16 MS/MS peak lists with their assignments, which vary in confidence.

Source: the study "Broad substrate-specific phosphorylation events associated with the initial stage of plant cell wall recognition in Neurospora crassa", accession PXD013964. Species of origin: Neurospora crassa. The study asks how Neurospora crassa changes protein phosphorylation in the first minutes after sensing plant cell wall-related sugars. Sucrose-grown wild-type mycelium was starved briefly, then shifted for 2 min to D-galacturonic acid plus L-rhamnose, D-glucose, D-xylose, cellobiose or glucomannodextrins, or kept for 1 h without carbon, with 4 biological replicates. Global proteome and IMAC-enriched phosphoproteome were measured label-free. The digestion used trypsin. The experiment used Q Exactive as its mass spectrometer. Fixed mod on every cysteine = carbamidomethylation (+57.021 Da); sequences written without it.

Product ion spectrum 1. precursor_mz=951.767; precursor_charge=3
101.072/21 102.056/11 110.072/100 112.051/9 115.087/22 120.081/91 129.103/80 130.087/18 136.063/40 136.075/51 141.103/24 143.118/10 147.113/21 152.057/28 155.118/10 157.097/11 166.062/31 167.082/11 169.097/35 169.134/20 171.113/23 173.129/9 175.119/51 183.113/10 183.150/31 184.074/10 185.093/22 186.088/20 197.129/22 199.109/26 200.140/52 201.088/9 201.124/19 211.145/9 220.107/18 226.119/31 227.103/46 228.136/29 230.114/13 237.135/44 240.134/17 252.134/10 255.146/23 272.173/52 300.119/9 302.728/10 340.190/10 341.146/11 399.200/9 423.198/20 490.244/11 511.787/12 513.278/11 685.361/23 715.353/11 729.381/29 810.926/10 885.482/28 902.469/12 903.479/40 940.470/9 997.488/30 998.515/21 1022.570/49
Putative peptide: unassigned
Measured neutral mass: 2852.279 Da

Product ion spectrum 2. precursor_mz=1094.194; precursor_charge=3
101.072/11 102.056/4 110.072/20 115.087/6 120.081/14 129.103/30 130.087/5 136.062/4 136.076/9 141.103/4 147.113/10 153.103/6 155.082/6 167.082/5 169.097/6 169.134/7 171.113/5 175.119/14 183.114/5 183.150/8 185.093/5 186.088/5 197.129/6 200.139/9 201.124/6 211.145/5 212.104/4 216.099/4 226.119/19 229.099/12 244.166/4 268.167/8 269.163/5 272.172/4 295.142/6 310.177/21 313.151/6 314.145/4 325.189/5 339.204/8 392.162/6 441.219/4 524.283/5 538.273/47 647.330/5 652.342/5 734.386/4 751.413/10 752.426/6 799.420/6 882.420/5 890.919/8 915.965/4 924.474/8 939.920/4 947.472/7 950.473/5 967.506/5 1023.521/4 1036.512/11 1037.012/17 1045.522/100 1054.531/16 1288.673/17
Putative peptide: KAS(+79.97)TTSQLSVDLEDEHGIPQIGQQVPMYK at M+1
How sure: very low
Competing matches: KASTTS(+79.97)QLSVDLEDEHGIPQIGQQVPMYK at M+1 (very low); KASTT(+79.97)SQLSVDLEDEHGIPQIGQQVPMYK at M+1 (very low); KAST(+79.97)TSQLSVDLEDEHGIPQIGQQVPMYK at M+1 (very low)
The site of the modification is ambiguous.
Measured neutral mass: 3279.560 Da (M+1 peak)
Peaks accounted for, taking the likeliest candidate:
* 101.072 = imm. Q
* 102.056 = imm. E
* 110.072 = imm. H
* 129.103 = y1-H2O
* 130.087 = y1-NH3
* 136.076 = imm. Y
* 147.113 = y1
* 183.114 = b2-NH3
* 200.139 = b2
* 268.167 = int(GIP)
* 269.163 = b3-H3PO4
* 310.177 = y2
* 314.145 = int(GQQ)
* 325.189 = int(QVP)
* 339.204 = int(IPQ)
* 392.162 = int(PMY)
* 441.219 = y3
* 524.283 = int(PQIGQ)
* 538.273 = y4
* 652.342 = int(PQIGQQ)
* 799.420 = b8-H3PO4
* 890.919 = b17-H3PO4++
* 939.920 = b17++
* 947.472 = b18-H3PO4++
* 950.473 = y8
* 1288.673 = y11

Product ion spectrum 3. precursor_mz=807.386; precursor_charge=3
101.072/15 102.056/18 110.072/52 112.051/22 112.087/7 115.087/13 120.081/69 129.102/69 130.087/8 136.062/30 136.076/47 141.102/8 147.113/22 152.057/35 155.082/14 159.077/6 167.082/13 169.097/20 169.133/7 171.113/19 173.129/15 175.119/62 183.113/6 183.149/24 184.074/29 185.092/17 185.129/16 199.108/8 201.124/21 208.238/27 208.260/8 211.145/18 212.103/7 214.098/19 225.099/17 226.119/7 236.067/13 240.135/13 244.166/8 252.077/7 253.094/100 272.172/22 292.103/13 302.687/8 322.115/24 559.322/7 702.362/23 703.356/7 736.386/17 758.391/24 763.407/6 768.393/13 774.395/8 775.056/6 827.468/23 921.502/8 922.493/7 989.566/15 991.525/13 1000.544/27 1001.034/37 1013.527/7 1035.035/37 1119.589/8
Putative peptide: DHS(+79.97)GTSTPARPIPTFNTPSSLR at M+1
How sure: medium
Competing matches: DHSGT(+79.97)STPARPIPTFNTPSSLR at M+1 (very low)
The site of the modification is ambiguous.
Source protein: Ropy-7 protein (ro-7, Q1K4V8) | Residues: 50-71 | Measured neutral mass: 2419.136 Da (M+1 peak)
Peaks accounted for, taking the likeliest candidate:
* 110.072 = imm. H
* 112.087 = imm. R-NH3
* 120.081 = imm. F
* 175.119 = y1
* 225.099 = a2
* 253.094 = b2
* 322.115 = b3-H3PO4
* 559.322 = y5
* 774.395 = y7
* 827.468 = y15++
* 921.502 = y17++
* 991.525 = y19-H2O++
* 1000.544 = y19++
* 1035.035 = y20-H3PO4++
* 1119.589 = y10

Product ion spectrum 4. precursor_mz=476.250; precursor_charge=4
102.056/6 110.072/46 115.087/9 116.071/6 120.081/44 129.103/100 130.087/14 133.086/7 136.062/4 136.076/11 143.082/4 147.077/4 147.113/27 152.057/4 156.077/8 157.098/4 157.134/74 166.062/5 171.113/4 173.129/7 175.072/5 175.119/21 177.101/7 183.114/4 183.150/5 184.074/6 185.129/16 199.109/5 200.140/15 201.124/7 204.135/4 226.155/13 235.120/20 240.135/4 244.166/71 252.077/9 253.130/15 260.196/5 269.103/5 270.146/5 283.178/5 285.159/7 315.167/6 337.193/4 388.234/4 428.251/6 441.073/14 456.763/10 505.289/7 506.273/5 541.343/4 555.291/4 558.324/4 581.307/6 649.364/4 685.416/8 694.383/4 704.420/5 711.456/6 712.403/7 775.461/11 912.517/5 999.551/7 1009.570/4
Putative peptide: AKT(+79.97)PSGGLTPHAVRPVPH
How sure: medium
Competing matches: AKTPS(+79.97)GGLTPHAVRPVPH (very low); AKTPSGGLT(+79.97)PHAVRPVPH (very low)
The site of the modification is ambiguous.
Source protein: Phosphoglycerate mutase family domain-containing protein (NCU01845, V5IN65) | Residues: 468-485 | Measured neutral mass: 1900.971 Da
Peaks accounted for, taking the likeliest candidate:
* 110.072 = imm. H
* 156.077 = y1
* 183.114 = b2-NH3
* 200.140 = b2
* 235.120 = y2-H2O
* 253.130 = y2
* 283.178 = b3-H3PO4
* 337.193 = y9+++
* 388.234 = y7++
* 456.763 = y8++
* 505.289 = y9++
* 581.307 = b7-H3PO4
* 694.383 = b8-H3PO4
* 704.420 = y6
* 775.461 = y7
* 912.517 = y8
* 1009.570 = y9

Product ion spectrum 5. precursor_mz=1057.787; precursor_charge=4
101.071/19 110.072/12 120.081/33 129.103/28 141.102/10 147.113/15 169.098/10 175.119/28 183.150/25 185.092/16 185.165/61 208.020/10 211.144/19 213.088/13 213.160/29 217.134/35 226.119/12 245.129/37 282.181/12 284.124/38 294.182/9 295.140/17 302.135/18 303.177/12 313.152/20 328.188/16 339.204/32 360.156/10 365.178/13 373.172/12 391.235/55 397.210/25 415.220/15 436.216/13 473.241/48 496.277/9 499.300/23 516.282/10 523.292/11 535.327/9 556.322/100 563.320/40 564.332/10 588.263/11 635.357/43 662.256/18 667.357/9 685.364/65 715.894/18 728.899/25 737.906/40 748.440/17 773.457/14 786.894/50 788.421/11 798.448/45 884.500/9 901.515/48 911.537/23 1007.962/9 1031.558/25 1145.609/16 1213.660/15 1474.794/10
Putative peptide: KYTGLPLQPSQPIATTELEDPFLDPPTS(+79.97)AQLIEGPVQR at M+1
How sure: medium
Competing matches: KYTGLPLQPSQPIATTELEDPFLDPPT(+79.97)SAQLIEGPVQR at M+1 (very low)
The site of the modification is ambiguous.
Source protein: Myosin class II heavy chain (NCU09104, Q7SFP6) | Residues: 977-1014 | Measured neutral mass: 4227.119 Da (M+1 peak)
Peaks accounted for, taking the likeliest candidate:
* 101.071 = imm. Q
* 120.081 = imm. F
* 175.119 = y1
* 282.181 = int(PIA)
* 284.124 = int(EGP)
* 295.140 = int(QPS-H2O)
* 303.177 = y2
* 313.152 = int(QPS)
* 339.204 = int(PLQ)
* 360.156 = int(DPF)
* 397.210 = int(IEGP)
* 473.241 = int(DPFL)
* 499.300 = y4
* 523.292 = int(PLQPS)
* 535.327 = a5
* 556.322 = y5
* 563.320 = b5
* 662.256 = int(PPTS(+79.97)AQ)
* 667.357 = y6-H2O
* 685.364 = y6
* 737.906 = y14-H3PO4++
* 773.457 = b7
* 786.894 = y14++
* 798.448 = y7
* 901.515 = b8
* 911.537 = y8
* 1213.660 = b11
* 1474.794 = y14-H3PO4

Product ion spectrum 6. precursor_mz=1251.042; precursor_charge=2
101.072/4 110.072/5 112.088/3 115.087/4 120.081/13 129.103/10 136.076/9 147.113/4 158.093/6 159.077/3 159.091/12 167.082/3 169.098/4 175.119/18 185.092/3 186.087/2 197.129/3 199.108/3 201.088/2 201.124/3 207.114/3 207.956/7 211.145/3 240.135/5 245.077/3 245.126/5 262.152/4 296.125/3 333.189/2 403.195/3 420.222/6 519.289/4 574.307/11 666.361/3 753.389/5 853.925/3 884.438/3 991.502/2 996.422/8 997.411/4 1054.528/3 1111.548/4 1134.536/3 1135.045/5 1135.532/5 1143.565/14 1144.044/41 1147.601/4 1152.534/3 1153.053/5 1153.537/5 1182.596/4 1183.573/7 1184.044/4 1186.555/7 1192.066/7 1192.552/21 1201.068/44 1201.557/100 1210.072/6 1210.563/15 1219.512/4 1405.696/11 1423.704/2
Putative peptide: DGSWSYSGRPGS(+79.97)AGGLMSFVSASR at M+2
How sure: medium
Competing matches: DGS(+79.97)WSYSGRPGSAGGLMSFVSASR at M+2 (very low); DGSWS(+79.97)YSGRPGSAGGLMSFVSASR at M+2 (very low); DGSWSYS(+79.97)GRPGSAGGLMSFVSASR at M+2 (very low)
The site of the modification is ambiguous.
Source protein: Phospholipid-binding protein (NCU02026, Q1K923) | Residues: 587-610 | Measured neutral mass: 2500.069 Da (M+2 peak)
Peaks accounted for, taking the likeliest candidate:
* 112.088 = imm. R-NH3
* 120.081 = imm. F
* 136.076 = imm. Y
* 158.093 = y1-NH3
* 159.091 = imm. W
* 175.119 = y1
* 186.087 = int(AGG)
* 245.126 = y2-NH3
* 262.152 = y2
* 333.189 = y3
* 403.195 = y4-NH3
* 420.222 = y4
* 519.289 = y5
* 666.361 = y6
* 753.389 = y7
* 884.438 = y8
* 996.422 = b9
* 1054.528 = y10
* 1111.548 = y11
* 1182.596 = y12
* 1201.068 = prec-H3PO4++
* 1219.512 = b12-H3PO4
* 1405.696 = y15-H3PO4

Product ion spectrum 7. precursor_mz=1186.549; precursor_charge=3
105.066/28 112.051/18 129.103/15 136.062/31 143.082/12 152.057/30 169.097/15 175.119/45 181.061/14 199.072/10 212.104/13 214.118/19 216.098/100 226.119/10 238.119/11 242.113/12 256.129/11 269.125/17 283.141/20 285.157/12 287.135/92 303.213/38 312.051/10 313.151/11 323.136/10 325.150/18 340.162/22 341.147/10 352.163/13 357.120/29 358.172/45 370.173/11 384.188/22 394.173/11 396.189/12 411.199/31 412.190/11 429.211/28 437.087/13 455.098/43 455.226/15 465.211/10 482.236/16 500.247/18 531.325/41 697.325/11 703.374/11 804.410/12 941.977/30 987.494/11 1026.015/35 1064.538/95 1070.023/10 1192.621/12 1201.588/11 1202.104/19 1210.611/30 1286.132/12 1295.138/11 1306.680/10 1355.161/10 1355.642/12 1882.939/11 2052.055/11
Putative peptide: SQAAAASGASS(+79.97)PAPNASPAPASSAYNKPYTGDVEKR at M+1
How sure: low
Competing matches: SQAAAASGASSPAPNAS(+79.97)PAPASSAYNKPYTGDVEKR at M+1 (very low); SQAAAASGAS(+79.97)SPAPNASPAPASSAYNKPYTGDVEKR at M+1 (very low)
The site of the modification is ambiguous.
Source protein: Transcription elongation factor (NCU02563, Q7SHQ2) | Residues: 88-123 | Measured neutral mass: 3556.625 Da (M+1 peak)
Peaks accounted for, taking the likeliest candidate:
* 143.082 = int(AA)
* 169.097 = int(PA)
* 175.119 = y1
* 199.072 = b2-NH3
* 212.104 = int(PN)
* 214.118 = int(AAA)
* 216.098 = b2
* 238.119 = int(ASP-H2O)
* 256.129 = int(ASP)
* 269.125 = b3-H2O
* 283.141 = int(APN)
* 285.157 = int(AAAA)
* 287.135 = b3
* 303.213 = y2
* 340.162 = b4-H2O
* 341.147 = b4-NH3
* 358.172 = b4
* 370.173 = int(PNAS)
* 411.199 = b5-H2O
* 429.211 = b5
* 482.236 = b6-H2O
* 500.247 = b6
* 531.325 = y4
* 697.325 = b9-H2O
* 703.374 = y6
* 941.977 = y17++
* 1026.015 = y19++
* 1064.538 = y9
* 1201.588 = y23-H2O++
* 1286.132 = y25-NH3++
* 1306.680 = y11
* 1882.939 = y17

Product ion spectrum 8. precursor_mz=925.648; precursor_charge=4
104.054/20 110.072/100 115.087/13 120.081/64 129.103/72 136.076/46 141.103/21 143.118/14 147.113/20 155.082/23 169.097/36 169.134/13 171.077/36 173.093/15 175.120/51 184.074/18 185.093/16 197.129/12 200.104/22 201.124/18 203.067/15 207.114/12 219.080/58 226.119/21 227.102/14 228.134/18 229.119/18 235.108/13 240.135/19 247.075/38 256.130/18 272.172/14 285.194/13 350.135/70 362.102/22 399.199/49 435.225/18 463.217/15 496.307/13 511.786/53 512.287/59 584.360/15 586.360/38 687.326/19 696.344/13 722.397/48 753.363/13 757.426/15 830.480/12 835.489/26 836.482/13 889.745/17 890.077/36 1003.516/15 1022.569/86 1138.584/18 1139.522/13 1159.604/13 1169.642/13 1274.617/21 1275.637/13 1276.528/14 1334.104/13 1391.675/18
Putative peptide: DMDSATAAGLPGTSSGEQSGGGHHPGSMS(+79.97)DIPEIAHR at M+2
How sure: very low
Competing matches: DMDSATAAGLPGTSSGEQSGGGHHPGS(+79.97)MSDIPEIAHR at M+2 (very low)
The site of the modification is ambiguous.
Measured neutral mass: 3698.563 Da (M+2 peak)
Peaks accounted for, taking the likeliest candidate:
* 104.054 = imm. M
* 110.072 = imm. H
* 175.120 = y1
* 200.104 = int(AAG)
* 219.080 = a2
* 247.075 = b2
* 256.130 = int(PGT)
* 362.102 = b3
* 496.307 = y4
* 696.344 = y13-H3PO4++
* 722.397 = y6
* 835.489 = y7
* 1334.104 = y27-H3PO4++
* 1391.675 = y13-H3PO4

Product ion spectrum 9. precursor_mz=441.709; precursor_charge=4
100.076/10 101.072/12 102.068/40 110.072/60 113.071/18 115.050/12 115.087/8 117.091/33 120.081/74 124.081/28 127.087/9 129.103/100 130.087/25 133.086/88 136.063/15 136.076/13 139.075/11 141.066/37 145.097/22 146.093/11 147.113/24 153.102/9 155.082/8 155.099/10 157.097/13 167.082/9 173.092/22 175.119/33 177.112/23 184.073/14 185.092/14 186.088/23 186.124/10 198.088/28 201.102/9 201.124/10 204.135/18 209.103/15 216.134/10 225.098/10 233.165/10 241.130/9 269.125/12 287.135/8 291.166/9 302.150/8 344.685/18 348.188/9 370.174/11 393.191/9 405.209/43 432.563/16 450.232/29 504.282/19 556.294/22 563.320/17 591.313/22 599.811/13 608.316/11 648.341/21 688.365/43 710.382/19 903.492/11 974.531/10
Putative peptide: T(+79.97)GGATPSHASKPSVGGSGK at M+1
How sure: low
Competing matches: TGGAT(+79.97)PSHASKPSVGGSGK at M+1 (low)
The site of the modification is ambiguous.
Source protein: Fimbrin (fim, Q7RVP7) | Residues: 105-123 | Measured neutral mass: 1762.807 Da (M+1 peak)
Peaks accounted for, taking the likeliest candidate:
* 110.072 = imm. H
* 129.103 = y1-H2O
* 130.087 = y1-NH3
* 141.066 = b2-H3PO4
* 147.113 = y1
* 186.088 = int(GGA)
* 186.124 = y2-H2O
* 198.088 = b3-H3PO4
* 204.135 = y2
* 269.125 = b4-H3PO4
* 287.135 = int(GGAT)
* 291.166 = y3
* 344.685 = y8++
* 348.188 = y4
* 370.174 = b5-H3PO4
* 393.191 = int(PSHA)
* 405.209 = y5
* 432.563 = y14+++
* 504.282 = y6
* 556.294 = y12++
* 591.313 = y7
* 599.811 = y13++
* 608.316 = int(PSHASK)
* 648.341 = y14++
* 688.365 = y8
* 903.492 = y10
* 974.531 = y11

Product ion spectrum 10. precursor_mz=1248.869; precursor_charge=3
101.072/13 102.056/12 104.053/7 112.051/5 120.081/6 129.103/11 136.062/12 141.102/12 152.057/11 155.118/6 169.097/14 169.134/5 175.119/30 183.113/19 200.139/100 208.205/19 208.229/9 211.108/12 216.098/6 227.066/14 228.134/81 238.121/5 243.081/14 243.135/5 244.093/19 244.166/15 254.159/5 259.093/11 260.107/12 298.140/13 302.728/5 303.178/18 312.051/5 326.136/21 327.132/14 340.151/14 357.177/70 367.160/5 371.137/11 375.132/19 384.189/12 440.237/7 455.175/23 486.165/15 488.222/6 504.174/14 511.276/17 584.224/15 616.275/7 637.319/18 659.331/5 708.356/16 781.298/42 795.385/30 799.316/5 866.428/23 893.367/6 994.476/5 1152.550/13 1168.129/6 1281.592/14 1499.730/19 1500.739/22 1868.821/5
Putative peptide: NIEMQDMEPASQMTGLTGDTNVESAQASAGS(+79.97)AHQR at M+2
How sure: fairly high
Calculated mass: 3741.5706 Da | Source protein: Vacuolar calcium ion transporter/H(+) exchanger (NCU07711, Q7S9J5) | Residues: 85-119 | Measured neutral mass: 3743.585 Da (M+2 peak) | Stretches of unproven order: N1-I2, D6-A27, S28-S31
Peaks accounted for:
* 101.072 = imm. Q
* 102.056 = imm. E
* 104.053 = imm. M
* 141.102 = int(PA-CO)
* 169.097 = int(PA)
* 175.119 = y1
* 200.139 = a2
* 211.108 = b2-NH3
* 216.098 = int(SQ)
* 228.134 = b2
* 243.135 = int(IE)
* 244.093 = int(QD)
* 260.107 = int(MQ)
* 298.140 = int(EPA)
* 303.178 = y2
* 340.151 = b3-NH3
* 357.177 = b3
* 375.132 = int(MQD)
* 384.189 = int(PASQ)
* 440.237 = y3
* 488.222 = b4
* 504.174 = int(EMQD)
* 511.276 = y4
* 616.275 = b5
* 637.319 = y6-H3PO4
* 708.356 = y7-H3PO4
* 795.385 = y8-H3PO4
* 866.428 = y9-H3PO4
* 893.367 = y8
* 994.476 = y10-H3PO4
* 1152.550 = y12-H3PO4
* 1281.592 = y13-H3PO4

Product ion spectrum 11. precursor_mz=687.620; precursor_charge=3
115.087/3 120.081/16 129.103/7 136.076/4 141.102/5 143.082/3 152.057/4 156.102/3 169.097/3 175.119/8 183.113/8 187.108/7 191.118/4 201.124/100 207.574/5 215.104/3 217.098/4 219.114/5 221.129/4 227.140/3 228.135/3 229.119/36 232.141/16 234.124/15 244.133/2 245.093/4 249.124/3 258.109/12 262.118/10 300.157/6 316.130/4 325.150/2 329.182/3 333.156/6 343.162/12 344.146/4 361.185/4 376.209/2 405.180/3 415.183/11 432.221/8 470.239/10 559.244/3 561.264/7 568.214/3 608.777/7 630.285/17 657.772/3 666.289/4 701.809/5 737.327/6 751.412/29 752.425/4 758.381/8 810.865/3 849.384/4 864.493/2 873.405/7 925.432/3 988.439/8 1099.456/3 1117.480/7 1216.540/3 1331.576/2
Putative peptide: DLNFAADVEDDKS(+79.97)EAEGR
How sure: high
Calculated mass: 2059.8372 Da | Source protein: Nucleoporin NUP37 (NCU09056, Q7S1U3) | Residues: 717-734 | Measured neutral mass: 2059.838 Da | Stretches of unproven order: D1-L2, F4-A5, A6-D7, V8-E14
Peaks accounted for:
* 115.087 = int(AA-CO)
* 120.081 = imm. F
* 143.082 = int(AA)
* 175.119 = y1
* 187.108 = int(DV-CO)
* 191.118 = int(FA-CO)
* 201.124 = a2
* 215.104 = int(DV)
* 219.114 = int(FA)
* 228.135 = int(LN)
* 229.119 = b2
* 232.141 = y2
* 234.124 = int(NF-CO)
* 258.109 = int(AAD)
* 262.118 = int(NF)
* 325.150 = b3-H2O
* 333.156 = int(NFA)
* 343.162 = b3
* 344.146 = int(DVE)
* 361.185 = y3
* 405.180 = int(FAAD)
* 415.183 = int(ADVE)
* 432.221 = y4
* 559.244 = y10-H3PO4++
* 561.264 = b5
* 608.777 = y11-H3PO4++
* 630.285 = y6-H3PO4
* 657.772 = y11++
* 666.289 = y12-H3PO4++
* 701.809 = b13-H3PO4++
* 737.327 = y14-H3PO4++
* 758.381 = y7-H3PO4
* 810.865 = y15-H3PO4++
* 873.405 = y8-H3PO4
* 988.439 = y9-H3PO4
* 1117.480 = y10-H3PO4
* 1216.540 = y11-H3PO4
* 1331.576 = y12-H3PO4

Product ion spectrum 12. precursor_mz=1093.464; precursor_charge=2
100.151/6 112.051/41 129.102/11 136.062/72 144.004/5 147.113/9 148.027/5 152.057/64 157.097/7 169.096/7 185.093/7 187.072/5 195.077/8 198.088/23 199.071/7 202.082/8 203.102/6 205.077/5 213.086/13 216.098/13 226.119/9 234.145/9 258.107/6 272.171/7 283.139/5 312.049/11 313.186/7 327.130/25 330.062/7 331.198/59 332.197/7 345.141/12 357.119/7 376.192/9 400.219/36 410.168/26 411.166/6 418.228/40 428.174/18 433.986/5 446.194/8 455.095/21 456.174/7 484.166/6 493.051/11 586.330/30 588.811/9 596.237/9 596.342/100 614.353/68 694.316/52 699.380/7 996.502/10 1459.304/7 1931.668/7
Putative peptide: ETNTEGGEEENTSIPVS(+79.97)PSK at M+1
How sure: medium
Competing matches: ETNTEGGEEENTS(+79.97)IPVSPSK at M+1 (very low)
The site of the modification is ambiguous.
Source protein: DUF4045 domain-containing protein (NCU00219, Q7RXK8) | Residues: 409-428 | Measured neutral mass: 2184.913 Da (M+1 peak)
Peaks accounted for, taking the likeliest candidate:
* 129.102 = y1-H2O
* 147.113 = y1
* 203.102 = a2
* 213.086 = b2-H2O
* 234.145 = y2
* 313.186 = y3-H2O
* 327.130 = b3-H2O
* 331.198 = y3
* 345.141 = b3
* 400.219 = y4-H3PO4
* 428.174 = b4-H2O
* 596.342 = y6-H3PO4
* 694.316 = y6

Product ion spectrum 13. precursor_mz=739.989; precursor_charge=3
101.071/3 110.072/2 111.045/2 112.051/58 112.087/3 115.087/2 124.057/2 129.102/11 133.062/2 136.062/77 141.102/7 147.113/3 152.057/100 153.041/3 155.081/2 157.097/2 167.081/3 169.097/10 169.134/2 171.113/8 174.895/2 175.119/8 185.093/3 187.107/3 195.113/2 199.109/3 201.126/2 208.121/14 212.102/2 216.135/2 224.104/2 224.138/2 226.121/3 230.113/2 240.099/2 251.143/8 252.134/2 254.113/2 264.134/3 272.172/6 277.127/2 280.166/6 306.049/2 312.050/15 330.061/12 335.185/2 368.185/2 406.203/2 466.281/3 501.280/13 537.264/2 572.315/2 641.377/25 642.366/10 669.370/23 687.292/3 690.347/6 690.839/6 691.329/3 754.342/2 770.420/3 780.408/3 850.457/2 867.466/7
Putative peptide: TSS(+79.97)PLSKTDS(+79.97)DAPTPAPAASR at M+1
How sure: very low
Competing matches: TSS(+79.97)PLS(+79.97)KTDSDAPTPAPAASR at M+1 (very low); TS(+79.97)SPLSKTDS(+79.97)DAPTPAPAASR at M+1 (very low); TSS(+79.97)PLSKT(+79.97)DSDAPTPAPAASR at M+1 (very low)
The site of the modification is ambiguous.
Measured neutral mass: 2216.945 Da (M+1 peak)
Peaks accounted for, taking the likeliest candidate:
* 112.087 = imm. R-NH3
* 175.119 = y1
* 251.143 = y5++
* 335.185 = y7++
* 501.280 = y5
* 572.315 = y6
* 669.370 = y7
* 770.420 = y8
* 850.457 = y9-NH3
* 867.466 = y9

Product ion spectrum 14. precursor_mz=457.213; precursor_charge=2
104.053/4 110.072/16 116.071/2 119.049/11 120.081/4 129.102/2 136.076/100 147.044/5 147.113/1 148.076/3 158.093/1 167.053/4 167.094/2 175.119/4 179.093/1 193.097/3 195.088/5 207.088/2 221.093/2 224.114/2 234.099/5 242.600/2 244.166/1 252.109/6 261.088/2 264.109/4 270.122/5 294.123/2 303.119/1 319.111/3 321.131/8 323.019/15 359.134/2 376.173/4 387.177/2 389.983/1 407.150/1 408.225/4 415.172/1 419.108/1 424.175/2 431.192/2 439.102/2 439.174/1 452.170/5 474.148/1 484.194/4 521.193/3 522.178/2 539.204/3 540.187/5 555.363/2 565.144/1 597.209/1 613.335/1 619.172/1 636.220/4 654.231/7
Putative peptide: none found
Measured neutral mass: 912.411 Da

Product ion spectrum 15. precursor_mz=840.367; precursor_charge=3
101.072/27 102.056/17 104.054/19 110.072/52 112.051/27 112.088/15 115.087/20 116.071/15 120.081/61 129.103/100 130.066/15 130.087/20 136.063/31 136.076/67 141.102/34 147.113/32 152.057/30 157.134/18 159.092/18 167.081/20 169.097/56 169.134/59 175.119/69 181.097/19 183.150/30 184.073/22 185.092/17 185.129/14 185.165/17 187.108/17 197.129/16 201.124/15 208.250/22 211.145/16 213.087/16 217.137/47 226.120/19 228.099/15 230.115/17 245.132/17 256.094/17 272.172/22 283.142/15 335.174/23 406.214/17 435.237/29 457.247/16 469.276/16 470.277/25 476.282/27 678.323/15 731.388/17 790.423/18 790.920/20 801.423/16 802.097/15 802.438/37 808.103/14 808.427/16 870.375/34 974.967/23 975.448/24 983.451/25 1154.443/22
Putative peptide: no reliable match
Measured neutral mass: 2518.079 Da

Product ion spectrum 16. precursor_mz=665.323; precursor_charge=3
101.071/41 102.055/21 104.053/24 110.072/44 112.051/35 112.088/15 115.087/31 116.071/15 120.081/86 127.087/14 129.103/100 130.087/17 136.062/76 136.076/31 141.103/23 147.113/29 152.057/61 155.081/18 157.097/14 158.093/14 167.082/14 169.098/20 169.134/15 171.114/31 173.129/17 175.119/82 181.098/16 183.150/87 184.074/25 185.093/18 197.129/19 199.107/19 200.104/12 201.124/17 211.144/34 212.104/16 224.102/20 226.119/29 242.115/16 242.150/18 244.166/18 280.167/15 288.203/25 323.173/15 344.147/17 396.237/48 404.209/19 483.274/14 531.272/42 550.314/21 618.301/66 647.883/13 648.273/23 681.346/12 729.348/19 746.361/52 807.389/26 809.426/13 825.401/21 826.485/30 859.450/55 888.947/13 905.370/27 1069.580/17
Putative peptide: RAVS(+79.97)PGMGSPILQSPMQR at M+2
How sure: high
Calculated mass: 1990.9482 Da | Source protein: Uncharacterized protein (NCU04824, Q7S6L1) | Residues: 691-708 | Measured neutral mass: 1992.947 Da (M+2 peak) | Stretches of unproven order: R1-S9, P10-I11, P15-Q17
Peaks accounted for:
* 101.071 = imm. Q
* 104.053 = imm. M
* 112.088 = imm. R-NH3
* 158.093 = y1-NH3
* 175.119 = y1
* 224.102 = int(GSP-H2O)
* 242.115 = int(GSP)
* 396.237 = b4-H3PO4
* 531.272 = y4
* 550.314 = b6-H3PO4
* 618.301 = y5
* 681.346 = b7-H3PO4
* 746.361 = y6
* 825.401 = b9-H3PO4
* 859.450 = y7
* 905.370 = b9-H2O
* 1069.580 = y9